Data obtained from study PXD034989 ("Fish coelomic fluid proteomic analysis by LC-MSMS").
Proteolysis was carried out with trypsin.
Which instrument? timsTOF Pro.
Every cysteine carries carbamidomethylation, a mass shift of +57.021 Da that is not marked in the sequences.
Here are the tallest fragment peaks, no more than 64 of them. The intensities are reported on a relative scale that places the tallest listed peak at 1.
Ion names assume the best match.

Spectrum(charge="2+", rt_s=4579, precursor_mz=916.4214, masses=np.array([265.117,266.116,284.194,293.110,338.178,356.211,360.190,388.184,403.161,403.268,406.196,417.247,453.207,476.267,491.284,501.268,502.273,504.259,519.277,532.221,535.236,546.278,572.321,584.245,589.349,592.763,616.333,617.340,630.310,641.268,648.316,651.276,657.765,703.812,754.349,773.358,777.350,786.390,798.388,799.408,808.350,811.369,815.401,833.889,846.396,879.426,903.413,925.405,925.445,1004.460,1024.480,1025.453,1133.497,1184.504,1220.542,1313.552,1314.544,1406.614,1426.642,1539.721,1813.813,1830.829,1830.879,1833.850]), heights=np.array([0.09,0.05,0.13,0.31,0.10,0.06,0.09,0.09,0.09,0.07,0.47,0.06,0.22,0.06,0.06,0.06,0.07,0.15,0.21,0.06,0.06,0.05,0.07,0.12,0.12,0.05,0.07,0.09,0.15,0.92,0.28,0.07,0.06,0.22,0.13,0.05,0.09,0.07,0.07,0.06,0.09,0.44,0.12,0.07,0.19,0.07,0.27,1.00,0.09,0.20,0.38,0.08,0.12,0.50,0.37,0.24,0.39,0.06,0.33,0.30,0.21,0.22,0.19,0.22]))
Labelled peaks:
  338.178 y2 +YR
  453.207 y3 +D
  584.245 y4 +M
  641.268 y5 +G
  754.349 y6 +I
  811.369 y7 +G
  925.405 y8 +N
  1024.480 y9 +V
  1184.504 y10 +C
  592.763 y10^2
  1313.552 y11 +E
  1426.642 y12 +L
  1539.721 y13 +L
  293.110 b2 +EY
  406.196 b3 +L
  519.277 b4 +L
  648.316 b5 +E
  808.350 b6 +C
  388.184 b3-H2O
  501.268 b4-H2O
  630.310 b5-H2O
  265.117 a2
  491.284 a4
  403.161 internal LEC
First choice: EYLLECVNGIGMDYR (prob. 0.99)
Modifications: only the fixed ones
Calculated monoisotopic mass: 1830.8281 Da
Intensity explained: 58%
Bond coverage: 12 of 14
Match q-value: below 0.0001
Order not shown by the fragments: E1-Y2, Y14-R15